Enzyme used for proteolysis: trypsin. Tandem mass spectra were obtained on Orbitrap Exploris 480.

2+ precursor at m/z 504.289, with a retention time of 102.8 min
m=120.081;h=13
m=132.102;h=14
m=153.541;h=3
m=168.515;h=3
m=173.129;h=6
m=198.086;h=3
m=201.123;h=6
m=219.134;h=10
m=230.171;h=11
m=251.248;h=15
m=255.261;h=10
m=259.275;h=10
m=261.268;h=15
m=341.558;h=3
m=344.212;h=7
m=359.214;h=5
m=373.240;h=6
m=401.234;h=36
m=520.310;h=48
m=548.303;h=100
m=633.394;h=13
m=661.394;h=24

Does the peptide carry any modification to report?
Yes. What should be reported: a TMT 6/10/11-plex tag on the N-terminus.

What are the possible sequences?
#1 (tmt)-NGFIQSL (prob. 99%)

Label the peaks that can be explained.
120.081 → imm(F)
132.102 → y1
201.123 → y2-H2O
219.134 → y2
230.171 → tag ion
344.212 → b1
373.240 → a2
401.234 → b2
520.310 → a3
548.303 → b3

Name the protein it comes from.
Immunoglobulin G-binding protein A (spa, P38507, Staphylococcus aureus), residues 62 to 68.

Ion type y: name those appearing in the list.
y1 and y2.

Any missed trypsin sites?
The peptide contains none.

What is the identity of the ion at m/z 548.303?
The ion at m/z 548.303 is b3, corresponding to the first 3 residues (NGF), charge 1+.